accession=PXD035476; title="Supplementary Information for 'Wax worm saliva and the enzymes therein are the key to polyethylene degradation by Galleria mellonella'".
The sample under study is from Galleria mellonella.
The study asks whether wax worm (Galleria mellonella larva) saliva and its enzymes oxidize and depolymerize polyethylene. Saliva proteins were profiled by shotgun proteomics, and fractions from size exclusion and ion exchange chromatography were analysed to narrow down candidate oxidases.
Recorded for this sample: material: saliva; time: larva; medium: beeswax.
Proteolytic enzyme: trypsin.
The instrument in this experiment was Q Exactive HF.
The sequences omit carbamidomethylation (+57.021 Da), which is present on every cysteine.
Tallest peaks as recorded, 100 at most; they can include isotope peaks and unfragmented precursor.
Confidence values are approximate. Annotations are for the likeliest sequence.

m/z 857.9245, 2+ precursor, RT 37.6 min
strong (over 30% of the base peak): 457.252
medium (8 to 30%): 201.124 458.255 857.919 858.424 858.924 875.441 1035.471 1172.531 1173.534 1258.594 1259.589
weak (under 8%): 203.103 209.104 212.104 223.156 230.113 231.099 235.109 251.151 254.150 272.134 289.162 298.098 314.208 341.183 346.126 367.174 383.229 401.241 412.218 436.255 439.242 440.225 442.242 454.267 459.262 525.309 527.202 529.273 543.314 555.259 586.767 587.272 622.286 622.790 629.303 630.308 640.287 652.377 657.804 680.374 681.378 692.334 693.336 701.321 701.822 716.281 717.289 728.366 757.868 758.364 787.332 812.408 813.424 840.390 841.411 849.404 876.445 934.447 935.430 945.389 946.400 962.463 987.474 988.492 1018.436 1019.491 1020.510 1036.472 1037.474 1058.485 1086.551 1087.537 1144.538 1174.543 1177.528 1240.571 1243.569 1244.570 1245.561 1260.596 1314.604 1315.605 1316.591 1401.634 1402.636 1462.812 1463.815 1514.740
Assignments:
y2+: 289.162
y4+: 457.252
y6+: 629.303
y7+: 728.366
y8+: 875.441
y9+: 1035.471
y10+: 1172.531
y10++: 586.767
y11+: 1243.569
y11++: 622.286
y12+: 1314.604
y12++: 657.804
y13+: 1401.634
y13++: 701.321
y14++: 757.868
b2+: 201.124
b3+: 314.208
b4+: 401.241
b6+: 543.314
b7+: 680.374
b9+: 987.474
b10+: 1086.551
b12+: 1258.594
y2-NH3+: 272.134
y4-H2O+: 439.242
y4-NH3+: 440.225
y5-NH3+: 555.259
y9-NH3+: 1018.436
b4-H2O+: 383.229
b5-H2O+: 454.267
b6-H2O+: 525.309
b12-H2O+: 1240.571
a7+: 652.377
p-NH3++: 849.404
p++: 857.919
internal AH: 209.104
internal SAA-H2O: 212.104
internal SAA: 230.113
internal HC: 298.098
internal SAAH: 367.174
y4+ isotope: 458.255
y4+ 2nd isotope: 459.262
y10++ isotope: 587.272
y11++ isotope: 622.790
y6+ isotope: 630.308
b7+ isotope: 681.378
y13++ isotope: 701.822
y14++ isotope: 758.364
p++ isotope: 858.424
p++ 2nd isotope: 858.924
y8+ isotope: 876.445
y9+ isotope: 1036.472
y9+ 2nd isotope: 1037.474
y10+ isotope: 1173.534
y10+ 2nd isotope: 1174.543
y11+ isotope: 1244.570
b12+ isotope: 1259.589
b12+ 2nd isotope: 1260.596
y12+ isotope: 1315.605
y13+ isotope: 1402.636
Sequence: SILSAAHCFVGDPANR (firm)
Mods: only the fixed ones | Formula: C73H115N23O23S | Monoisotopic mass: 1713.8257 Da | Error: +5.1 ppm | Matched intensity: 83% | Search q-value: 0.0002 | Observed mass: 1713.834 Da